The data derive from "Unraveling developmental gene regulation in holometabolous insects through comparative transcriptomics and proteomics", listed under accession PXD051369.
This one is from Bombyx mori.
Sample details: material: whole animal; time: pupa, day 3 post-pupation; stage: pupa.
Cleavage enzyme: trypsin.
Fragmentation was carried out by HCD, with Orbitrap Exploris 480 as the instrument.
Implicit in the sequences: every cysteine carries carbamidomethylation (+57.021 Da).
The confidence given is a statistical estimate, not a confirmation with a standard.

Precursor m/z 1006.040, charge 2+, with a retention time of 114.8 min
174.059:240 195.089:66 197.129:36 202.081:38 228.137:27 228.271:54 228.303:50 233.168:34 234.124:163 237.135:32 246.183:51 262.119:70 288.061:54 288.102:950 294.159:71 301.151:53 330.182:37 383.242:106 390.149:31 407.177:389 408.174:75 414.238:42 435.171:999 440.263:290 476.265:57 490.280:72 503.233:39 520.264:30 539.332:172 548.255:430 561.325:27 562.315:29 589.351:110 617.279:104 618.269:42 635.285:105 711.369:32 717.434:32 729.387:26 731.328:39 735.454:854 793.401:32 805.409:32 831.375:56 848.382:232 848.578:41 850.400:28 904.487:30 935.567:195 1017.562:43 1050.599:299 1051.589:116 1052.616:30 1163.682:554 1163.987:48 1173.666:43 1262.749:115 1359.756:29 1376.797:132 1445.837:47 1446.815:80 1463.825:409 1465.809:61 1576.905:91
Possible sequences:
#1 (+42.01)-MNFISNVLDSIPVVGHVK: 99%
Monoisotopic mass: 2010.0608 Da | Matched intensity: 83% | Cleavages seen: 14 of 17 | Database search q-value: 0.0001
Peaks accounted for: 435.171 b3, 288.102 b2, 735.454 y7, 1163.682 y11, 548.255 b4, 1463.825 y14, 407.177 a3, 1050.599 y10, 440.263 y4, 174.059 b1, 935.567 y9, 539.332 y5, 234.124 internal NF-CO, 1376.797 y13, 1262.749 y12, 589.351 internal PVVGHV, 383.242 y3, 635.285 b5, 617.279 b5-H2O, 1576.905 y15, 490.280 internal PVVGH, 294.159 internal VGH, 262.119 internal NF, 195.089 internal GH, 831.375 b7-NH3, 301.151 internal SNV, 246.183 y2, 414.238 internal ISNV, 202.081 internal SN, 197.129 internal PV, 237.135 internal HV, 520.264 a4, 1359.756 y13-NH3